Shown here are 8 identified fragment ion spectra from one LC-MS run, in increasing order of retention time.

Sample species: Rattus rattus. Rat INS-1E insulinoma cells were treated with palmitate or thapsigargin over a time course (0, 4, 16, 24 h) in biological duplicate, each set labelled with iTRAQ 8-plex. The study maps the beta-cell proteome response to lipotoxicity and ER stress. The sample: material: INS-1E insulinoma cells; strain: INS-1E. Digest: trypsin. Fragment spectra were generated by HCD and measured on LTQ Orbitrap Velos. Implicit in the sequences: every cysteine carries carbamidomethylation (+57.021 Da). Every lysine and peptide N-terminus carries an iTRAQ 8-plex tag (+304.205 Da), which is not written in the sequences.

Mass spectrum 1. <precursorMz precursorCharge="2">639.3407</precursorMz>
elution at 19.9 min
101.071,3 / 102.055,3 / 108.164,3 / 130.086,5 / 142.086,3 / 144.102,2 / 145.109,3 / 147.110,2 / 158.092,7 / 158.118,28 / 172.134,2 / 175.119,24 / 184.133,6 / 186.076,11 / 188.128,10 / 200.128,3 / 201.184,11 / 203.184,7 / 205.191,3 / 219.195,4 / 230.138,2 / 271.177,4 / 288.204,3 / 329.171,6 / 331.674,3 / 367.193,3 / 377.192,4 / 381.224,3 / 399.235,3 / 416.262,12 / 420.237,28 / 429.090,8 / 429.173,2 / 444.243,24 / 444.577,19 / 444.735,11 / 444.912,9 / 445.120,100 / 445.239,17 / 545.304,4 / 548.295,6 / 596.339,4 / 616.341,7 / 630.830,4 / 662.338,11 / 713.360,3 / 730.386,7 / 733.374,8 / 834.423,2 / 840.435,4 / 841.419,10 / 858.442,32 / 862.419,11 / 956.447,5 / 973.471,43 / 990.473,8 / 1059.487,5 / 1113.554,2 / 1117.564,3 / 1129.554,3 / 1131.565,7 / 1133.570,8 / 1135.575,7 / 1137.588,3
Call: DQNAEQIR
ID confidence: almost certain
Other contenders: none
Bond coverage: 7 of 7
Order not fixed by the main ion series: none
Ion assignments: [(175.119, "y(1)"), (288.204, "y(2)"), (416.262, "y(3)"), (545.304, "y(4)"), (616.341, "y(5)"), (730.386, "y(6)"), (858.442, "y(7)"), (420.237, "b(1)"), (548.295, "b(2)"), (662.338, "b(3)"), (733.374, "b(4)"), (862.419, "b(5)"), (990.473, "b(6)"), (158.092, "y(1)-NH3"), (271.177, "y(2)-NH3"), (399.235, "y(3)-NH3"), (713.360, "y(6)-NH3"), (840.435, "y(7)-H2O"), (841.419, "y(7)-NH3"), (834.423, "a(5)"), (630.830, "prec-NH3²⁺"), (101.071, "imm. Q"), (102.055, "imm. E")]

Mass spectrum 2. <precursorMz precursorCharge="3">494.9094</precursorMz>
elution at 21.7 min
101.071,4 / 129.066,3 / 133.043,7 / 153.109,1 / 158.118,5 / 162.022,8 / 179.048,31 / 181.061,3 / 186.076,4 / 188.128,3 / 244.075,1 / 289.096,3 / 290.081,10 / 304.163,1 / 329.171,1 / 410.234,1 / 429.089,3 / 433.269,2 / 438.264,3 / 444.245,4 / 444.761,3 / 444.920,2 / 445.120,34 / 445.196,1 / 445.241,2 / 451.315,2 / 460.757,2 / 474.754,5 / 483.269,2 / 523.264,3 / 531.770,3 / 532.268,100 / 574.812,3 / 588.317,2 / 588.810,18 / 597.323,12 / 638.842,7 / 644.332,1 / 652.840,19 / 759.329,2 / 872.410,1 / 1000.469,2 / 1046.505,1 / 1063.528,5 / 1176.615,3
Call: QTREEDLQC
ID confidence: almost certain
Other contenders: none
Bond coverage: 6 of 8
Order not fixed by the main ion series: T2-E4
Ion assignments: [(179.048, "y(1)"), (433.269, "b(1)"), (410.234, "b(4)²⁺"), (474.754, "b(5)²⁺"), (1063.528, "b(6)"), (532.268, "b(6)²⁺"), (1176.615, "b(7)"), (588.810, "b(7)²⁺"), (652.840, "b(8)²⁺"), (289.096, "y(2)-H2O"), (290.081, "y(2)-NH3"), (1046.505, "b(6)-NH3"), (523.264, "b(6)-H2O²⁺"), (644.332, "b(8)-NH3²⁺"), (101.071, "imm. Q"), (133.043, "imm. C(cam)")]

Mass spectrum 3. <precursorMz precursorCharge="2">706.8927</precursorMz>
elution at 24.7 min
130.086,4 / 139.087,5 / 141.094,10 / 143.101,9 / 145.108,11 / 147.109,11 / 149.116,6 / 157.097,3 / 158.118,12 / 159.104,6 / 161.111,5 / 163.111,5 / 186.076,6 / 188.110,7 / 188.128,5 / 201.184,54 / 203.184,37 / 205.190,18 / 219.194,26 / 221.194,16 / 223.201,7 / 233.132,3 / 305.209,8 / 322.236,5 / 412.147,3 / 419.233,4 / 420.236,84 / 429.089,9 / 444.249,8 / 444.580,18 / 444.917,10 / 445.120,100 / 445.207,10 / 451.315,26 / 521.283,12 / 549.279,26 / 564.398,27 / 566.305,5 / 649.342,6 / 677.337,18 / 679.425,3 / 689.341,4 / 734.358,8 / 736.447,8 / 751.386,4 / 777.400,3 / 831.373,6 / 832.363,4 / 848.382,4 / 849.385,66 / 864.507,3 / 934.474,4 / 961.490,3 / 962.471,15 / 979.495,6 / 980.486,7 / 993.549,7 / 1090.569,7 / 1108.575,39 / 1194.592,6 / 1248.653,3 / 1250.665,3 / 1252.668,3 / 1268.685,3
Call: DEQGDLK
ID confidence: almost certain
Other contenders: none
Bond coverage: 6 of 6
Order not fixed by the main ion series: none
Ion assignments: [(451.315, "y(1)"), (564.398, "y(2)"), (679.425, "y(3)"), (736.447, "y(4)"), (864.507, "y(5)"), (993.549, "y(6)"), (420.236, "b(1)"), (549.279, "b(2)"), (677.337, "b(3)"), (734.358, "b(4)"), (849.385, "b(5)"), (962.471, "b(6)"), (831.373, "b(5)-H2O"), (832.363, "b(5)-NH3"), (521.283, "a(2)"), (649.342, "a(3)"), (934.474, "a(6)"), (305.209, "whole tag")]

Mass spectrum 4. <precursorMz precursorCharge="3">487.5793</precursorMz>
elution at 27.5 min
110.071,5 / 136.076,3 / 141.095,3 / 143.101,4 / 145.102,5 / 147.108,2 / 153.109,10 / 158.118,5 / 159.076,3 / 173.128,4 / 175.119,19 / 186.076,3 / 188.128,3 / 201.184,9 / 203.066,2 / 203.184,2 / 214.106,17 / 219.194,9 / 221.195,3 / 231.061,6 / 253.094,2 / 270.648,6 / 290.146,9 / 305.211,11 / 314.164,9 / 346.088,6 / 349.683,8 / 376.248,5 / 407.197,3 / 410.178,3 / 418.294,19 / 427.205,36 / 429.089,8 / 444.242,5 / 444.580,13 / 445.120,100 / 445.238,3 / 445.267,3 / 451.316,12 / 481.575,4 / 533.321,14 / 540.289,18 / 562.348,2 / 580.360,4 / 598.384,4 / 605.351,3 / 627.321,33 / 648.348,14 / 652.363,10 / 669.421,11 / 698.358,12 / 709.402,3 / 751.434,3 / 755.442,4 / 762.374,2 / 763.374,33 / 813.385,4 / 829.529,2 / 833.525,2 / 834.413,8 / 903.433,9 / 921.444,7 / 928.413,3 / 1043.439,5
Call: IDDDASIHDR
ID confidence: almost certain
Other contenders: none
Bond coverage: 9 of 9
Order not fixed by the main ion series: none
Ion assignments: [(175.119, "y(1)"), (290.146, "y(2)"), (427.205, "y(3)"), (214.106, "y(3)²⁺"), (540.289, "y(4)"), (270.648, "y(4)²⁺"), (627.321, "y(5)"), (314.164, "y(5)²⁺"), (698.358, "y(6)"), (349.683, "y(6)²⁺"), (813.385, "y(7)"), (407.197, "y(7)²⁺"), (928.413, "y(8)"), (1043.439, "y(9)"), (418.294, "b(1)"), (533.321, "b(2)"), (648.348, "b(3)"), (763.374, "b(4)"), (834.413, "b(5)"), (921.444, "b(6)"), (410.178, "y(3)-NH3"), (903.433, "b(6)-H2O"), (481.575, "prec-H2O³⁺"), (159.076, "internal AS"), (203.066, "internal DD-CO"), (231.061, "internal DD"), (253.094, "internal HD"), (346.088, "internal DDD"), (110.071, "imm. H"), (305.211, "whole tag")]

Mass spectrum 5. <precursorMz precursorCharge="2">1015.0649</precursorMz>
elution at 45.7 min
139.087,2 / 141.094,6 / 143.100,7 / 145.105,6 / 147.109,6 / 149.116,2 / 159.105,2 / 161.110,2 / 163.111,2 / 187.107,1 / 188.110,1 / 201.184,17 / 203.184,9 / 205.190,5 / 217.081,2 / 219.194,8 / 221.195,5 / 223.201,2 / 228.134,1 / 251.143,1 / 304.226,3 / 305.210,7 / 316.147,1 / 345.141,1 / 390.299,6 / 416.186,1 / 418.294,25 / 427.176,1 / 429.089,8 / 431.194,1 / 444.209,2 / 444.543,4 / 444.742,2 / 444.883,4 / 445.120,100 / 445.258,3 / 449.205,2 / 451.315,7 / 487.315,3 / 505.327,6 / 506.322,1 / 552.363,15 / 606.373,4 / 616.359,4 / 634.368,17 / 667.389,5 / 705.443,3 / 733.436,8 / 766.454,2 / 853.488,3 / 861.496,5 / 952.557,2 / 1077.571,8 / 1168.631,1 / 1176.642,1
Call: ISEVQTDVSVDTK
ID confidence: almost certain
Other contenders: none
Bond coverage: 11 of 12
Order not fixed by the main ion series: T6-D7
Ion assignments: [(451.315, "y(1)"), (552.363, "y(2)"), (667.389, "y(3)"), (766.454, "y(4)"), (853.488, "y(5)"), (952.557, "y(6)"), (1168.631, "y(8)"), (418.294, "b(1)"), (505.327, "b(2)"), (634.368, "b(3)"), (733.436, "b(4)"), (861.496, "b(5)"), (1077.571, "b(7)"), (1176.642, "b(8)"), (487.315, "b(2)-H2O"), (616.359, "b(3)-H2O"), (390.299, "a(1)"), (606.373, "a(3)"), (705.443, "a(4)"), (316.147, "internal SEV"), (345.141, "internal QTD"), (444.209, "internal SEVQ"), (305.210, "whole tag"), (506.322, "b(2) 13C")]

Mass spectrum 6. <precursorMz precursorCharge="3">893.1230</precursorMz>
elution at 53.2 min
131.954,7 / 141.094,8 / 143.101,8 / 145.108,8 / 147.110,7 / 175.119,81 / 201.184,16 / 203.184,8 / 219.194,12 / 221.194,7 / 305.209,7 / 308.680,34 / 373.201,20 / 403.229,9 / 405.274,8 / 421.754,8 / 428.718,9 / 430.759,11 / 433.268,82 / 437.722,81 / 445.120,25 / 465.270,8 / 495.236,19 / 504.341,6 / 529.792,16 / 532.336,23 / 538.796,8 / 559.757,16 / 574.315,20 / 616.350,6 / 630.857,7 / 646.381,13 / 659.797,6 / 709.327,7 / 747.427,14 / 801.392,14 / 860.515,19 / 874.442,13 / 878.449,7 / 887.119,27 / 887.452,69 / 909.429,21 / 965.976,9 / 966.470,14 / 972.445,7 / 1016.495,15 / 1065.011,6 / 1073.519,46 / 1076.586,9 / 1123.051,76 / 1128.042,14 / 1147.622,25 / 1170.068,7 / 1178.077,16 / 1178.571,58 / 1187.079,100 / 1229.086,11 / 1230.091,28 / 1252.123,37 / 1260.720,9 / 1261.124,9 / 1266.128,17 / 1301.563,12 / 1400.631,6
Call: QVNTISEAIVAEEDEEGRLDR
ID confidence: almost certain
Other contenders: none
Bond coverage: 16 of 20
Order not fixed by the main ion series: S6-E7, A11-E12, G17-R18, L19-D20
Ion assignments: [(175.119, "y(1)"), (403.229, "y(3)"), (616.350, "y(5)"), (308.680, "y(5)²⁺"), (373.201, "y(6)²⁺"), (874.442, "y(7)"), (437.722, "y(7)²⁺"), (495.236, "y(8)²⁺"), (559.757, "y(9)²⁺"), (659.797, "y(11)²⁺"), (709.327, "y(12)²⁺"), (801.392, "y(14)²⁺"), (909.429, "y(16)²⁺"), (965.976, "y(17)²⁺"), (1016.495, "y(18)²⁺"), (1073.519, "y(19)²⁺"), (1123.051, "y(20)²⁺"), (433.268, "b(1)"), (532.336, "b(2)"), (646.381, "b(3)"), (747.427, "b(4)"), (860.515, "b(5)"), (1076.586, "b(7)"), (1147.622, "b(8)"), (1260.720, "b(9)"), (1252.123, "b(20)²⁺"), (428.718, "y(7)-H2O²⁺"), (972.445, "y(8)-NH3"), (1301.563, "y(11)-NH3"), (1400.631, "y(12)-NH3"), (1065.011, "y(19)-NH3²⁺"), (405.274, "a(1)"), (504.341, "a(2)"), (887.119, "prec-H2O³⁺"), (887.452, "prec-NH3³⁺"), (305.209, "whole tag"), (966.470, "y(17)²⁺ 13C")]

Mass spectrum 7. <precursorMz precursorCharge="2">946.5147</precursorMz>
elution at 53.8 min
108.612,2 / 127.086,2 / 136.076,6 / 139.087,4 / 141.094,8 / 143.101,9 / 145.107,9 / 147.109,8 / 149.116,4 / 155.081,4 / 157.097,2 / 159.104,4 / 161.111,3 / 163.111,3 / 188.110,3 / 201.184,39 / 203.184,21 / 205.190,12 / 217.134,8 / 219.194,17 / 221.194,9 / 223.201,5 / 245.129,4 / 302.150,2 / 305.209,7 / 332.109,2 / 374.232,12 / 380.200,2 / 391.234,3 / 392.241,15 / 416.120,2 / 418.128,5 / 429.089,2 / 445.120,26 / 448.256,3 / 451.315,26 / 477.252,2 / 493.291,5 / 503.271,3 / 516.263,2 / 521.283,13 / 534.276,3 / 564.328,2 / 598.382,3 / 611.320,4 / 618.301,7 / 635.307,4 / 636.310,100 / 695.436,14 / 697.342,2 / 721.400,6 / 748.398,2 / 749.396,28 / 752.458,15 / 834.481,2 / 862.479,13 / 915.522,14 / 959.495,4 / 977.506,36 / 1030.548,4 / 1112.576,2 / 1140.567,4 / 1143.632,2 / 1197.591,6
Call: SEDILDYGPFK
ID confidence: almost certain
Other contenders: none
Bond coverage: 10 of 10
Order not fixed by the main ion series: none
Ion assignments: [(451.315, "y(1)"), (598.382, "y(2)"), (695.436, "y(3)"), (752.458, "y(4)"), (915.522, "y(5)"), (1030.548, "y(6)"), (1143.632, "y(7)"), (392.241, "b(1)"), (521.283, "b(2)"), (636.310, "b(3)"), (749.396, "b(4)"), (862.479, "b(5)"), (977.506, "b(6)"), (1140.567, "b(7)"), (1197.591, "b(8)"), (503.271, "b(2)-H2O"), (618.301, "b(3)-H2O"), (959.495, "b(6)-H2O"), (493.291, "a(2)"), (721.400, "a(4)"), (834.481, "a(5)"), (1112.576, "a(7)"), (127.086, "internal GP-CO"), (155.081, "internal GP"), (217.134, "internal PF-CO"), (245.129, "internal PF"), (302.150, "internal GPF"), (136.076, "imm. Y"), (305.209, "whole tag")]

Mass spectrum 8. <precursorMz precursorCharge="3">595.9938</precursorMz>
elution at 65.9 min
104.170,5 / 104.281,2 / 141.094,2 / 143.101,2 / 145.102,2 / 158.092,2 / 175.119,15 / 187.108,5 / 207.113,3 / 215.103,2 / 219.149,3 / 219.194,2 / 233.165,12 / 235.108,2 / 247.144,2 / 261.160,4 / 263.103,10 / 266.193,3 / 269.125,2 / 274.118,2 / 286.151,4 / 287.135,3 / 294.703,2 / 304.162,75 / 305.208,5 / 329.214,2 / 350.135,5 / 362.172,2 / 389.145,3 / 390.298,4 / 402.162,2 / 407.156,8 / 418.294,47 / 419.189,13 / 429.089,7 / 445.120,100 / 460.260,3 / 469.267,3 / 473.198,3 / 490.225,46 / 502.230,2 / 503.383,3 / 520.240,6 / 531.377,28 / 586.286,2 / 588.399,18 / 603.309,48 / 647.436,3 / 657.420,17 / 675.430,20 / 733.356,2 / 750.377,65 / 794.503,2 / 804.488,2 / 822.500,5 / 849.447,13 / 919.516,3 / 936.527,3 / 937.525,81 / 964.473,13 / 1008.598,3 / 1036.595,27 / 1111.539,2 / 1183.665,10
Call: LLGSFDVFIADER
ID confidence: almost certain
Other contenders: none
Bond coverage: 12 of 12
Order not fixed by the main ion series: none
Ion assignments: [(175.119, "y(1)"), (304.162, "y(2)"), (419.189, "y(3)"), (490.225, "y(4)"), (603.309, "y(5)"), (750.377, "y(6)"), (849.447, "y(7)"), (964.473, "y(8)"), (1111.539, "y(9)"), (418.294, "b(1)"), (531.377, "b(2)"), (588.399, "b(3)"), (675.430, "b(4)"), (822.500, "b(5)"), (937.525, "b(6)"), (1036.595, "b(7)"), (1183.665, "b(8)"), (158.092, "y(1)-NH3"), (286.151, "y(2)-H2O"), (287.135, "y(2)-NH3"), (402.162, "y(3)-NH3"), (473.198, "y(4)-NH3"), (586.286, "y(5)-NH3"), (733.356, "y(6)-NH3"), (657.420, "b(4)-H2O"), (804.488, "b(5)-H2O"), (919.516, "b(6)-H2O"), (390.298, "a(1)"), (503.383, "a(2)"), (647.436, "a(4)"), (794.503, "a(5)"), (1008.598, "a(7)"), (187.108, "internal DV-CO"), (207.113, "internal SF-CO"), (215.103, "internal DV"), (219.149, "internal VF-CO"), (233.165, "internal FI-CO"), (235.108, "internal SF"), (247.144, "internal VF"), (261.160, "internal FI"), (263.103, "internal FD"), (350.135, "internal SFD"), (362.172, "internal FDV"), (407.156, "internal GSFD"), (305.208, "whole tag")]